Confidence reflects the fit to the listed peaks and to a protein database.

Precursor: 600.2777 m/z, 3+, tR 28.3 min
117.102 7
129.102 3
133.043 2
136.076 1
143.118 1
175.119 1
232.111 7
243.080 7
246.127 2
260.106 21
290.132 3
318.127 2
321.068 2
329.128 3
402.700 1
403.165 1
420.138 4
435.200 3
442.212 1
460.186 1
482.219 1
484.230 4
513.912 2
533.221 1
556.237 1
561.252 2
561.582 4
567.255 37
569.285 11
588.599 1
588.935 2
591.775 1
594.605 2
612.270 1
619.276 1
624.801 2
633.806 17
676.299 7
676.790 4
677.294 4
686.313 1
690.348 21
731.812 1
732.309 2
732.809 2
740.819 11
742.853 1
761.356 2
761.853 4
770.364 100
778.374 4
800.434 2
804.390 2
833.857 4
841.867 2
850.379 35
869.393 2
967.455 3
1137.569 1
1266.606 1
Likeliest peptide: VC(cam)C(cam)IEGIYKGHC(cam)FR
Conf.: 99%
Not ruled out: none found
Modifications: carbamidomethylation on C2, carbamidomethylation on C3 and carbamidomethylation on C12 | Molecular formula: C77H119N23O21S3 | Backbone bonds with an ion: 11 of 13 | Neutral mass: 1797.811 Da | Order taken from the database: G6-I7, C12-F13
Identified fragments: 133.04 [imm. C(cam)] | 136.08 [imm. Y] | 175.12 [y1] | 232.11 [a2] | 260.11 [b2] | 321.07 [int(C(cam)C(cam))] | 402.70 [y6++] | 403.17 [int(C(cam)IE)] | 420.14 [b3] | 460.19 [int(C(cam)IEG)] | 482.22 [y3] | 484.23 [y7++] | 513.91 [y12+++] | 533.22 [b4] | 567.26 [y13+++] | 569.29 [y9++] | 594.61 [parent-NH3+++] | 619.28 [y4] | 624.80 [y10-H2O++] | 633.81 [y10++] | 676.30 [y5] | 690.35 [y11++] | 761.36 [y12-H2O++] | 761.85 [y12-NH3++] | 770.36 [y12++] | 804.39 [y6] | 841.87 [y13-NH3++] | 850.38 [y13++] | 967.46 [y7] | 1137.57 [y9] | 1266.61 [y10]

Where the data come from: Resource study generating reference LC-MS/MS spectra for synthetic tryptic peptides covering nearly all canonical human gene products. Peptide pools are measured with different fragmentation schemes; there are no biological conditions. Conditions of this sample: run type: standard. Fragmentation mode: HCD. Sample: chemically synthesised peptides.